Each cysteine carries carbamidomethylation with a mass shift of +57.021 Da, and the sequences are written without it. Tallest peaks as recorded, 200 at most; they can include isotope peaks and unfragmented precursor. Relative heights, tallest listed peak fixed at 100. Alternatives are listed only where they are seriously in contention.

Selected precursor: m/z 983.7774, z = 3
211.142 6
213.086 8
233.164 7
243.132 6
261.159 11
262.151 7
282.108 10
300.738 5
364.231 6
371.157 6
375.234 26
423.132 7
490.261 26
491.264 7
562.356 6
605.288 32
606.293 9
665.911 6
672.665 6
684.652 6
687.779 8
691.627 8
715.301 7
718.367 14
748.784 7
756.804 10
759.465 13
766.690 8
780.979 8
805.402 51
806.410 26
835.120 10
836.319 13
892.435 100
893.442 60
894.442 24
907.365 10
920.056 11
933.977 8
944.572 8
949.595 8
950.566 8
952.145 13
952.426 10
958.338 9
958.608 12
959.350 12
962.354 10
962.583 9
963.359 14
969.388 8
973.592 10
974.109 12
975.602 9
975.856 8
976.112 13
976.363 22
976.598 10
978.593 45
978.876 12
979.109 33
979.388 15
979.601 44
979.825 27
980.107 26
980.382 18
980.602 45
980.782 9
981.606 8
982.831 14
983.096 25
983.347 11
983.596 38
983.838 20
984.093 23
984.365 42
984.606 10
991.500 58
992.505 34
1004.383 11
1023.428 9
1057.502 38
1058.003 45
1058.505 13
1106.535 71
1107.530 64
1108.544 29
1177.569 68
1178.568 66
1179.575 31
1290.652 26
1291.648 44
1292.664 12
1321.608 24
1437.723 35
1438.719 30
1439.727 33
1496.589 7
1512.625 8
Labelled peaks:
| m/z | ion |
|---|---|
| 262.151 | y2 |
| 375.234 | y3 |
| 490.261 | y4 |
| 605.288 | y5 |
| 718.367 | y6 |
| 805.402 | y7 |
| 892.435 | y8 |
| 991.500 | y9 |
| 1106.535 | y10 |
| 1177.569 | y11 |
| 1290.652 | y12 |
| 1437.723 | y13 |
| 1057.502 | y20++ |
| 1321.608 | y25++ |
| 423.132 | b3 |
| 836.319 | b7 |
| 907.365 | b8 |
| 1004.383 | b9-NH3 |
| 233.164 | FL-CO internal |
| 261.159 | FL internal |
| 491.264 | y4 M+1 |
| 606.293 | y5 M+1 |
| 806.410 | y7 M+1 |
| 893.442 | y8 M+1 |
| 894.442 | y8 M+2 |
| 992.505 | y9 M+1 |
| 1058.003 | y20++ M+1 |
| 1058.505 | y20++ M+2 |
| 1107.530 | y10 M+1 |
| 1178.568 | y11 M+1 |
| 1179.575 | y11 M+2 |
| 1438.719 | y13 M+1 |
| 1439.727 | y13 M+2 |
Best candidate: FCDENGIANPDSAVFLADVSSIDDLSR plus a sodium ion in place of a proton (+21.982 Da), site not determined - high, 90%
Organism: Giardia intestinalis

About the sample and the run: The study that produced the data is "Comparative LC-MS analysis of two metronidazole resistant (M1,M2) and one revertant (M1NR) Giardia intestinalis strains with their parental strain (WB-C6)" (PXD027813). organism=Giardia lamblia ATCC 50803. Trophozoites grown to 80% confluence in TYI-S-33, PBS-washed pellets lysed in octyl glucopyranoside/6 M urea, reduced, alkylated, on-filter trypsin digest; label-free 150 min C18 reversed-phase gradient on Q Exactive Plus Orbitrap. Sample conditions: material: trophozoite cells; medium: TYI-S-33; strain: WB-C6; genotype: parental, metronidazole sensitive. Proteins were proteolysed with trypsin. How were the spectra acquired? On Q Exactive Plus, using HCD.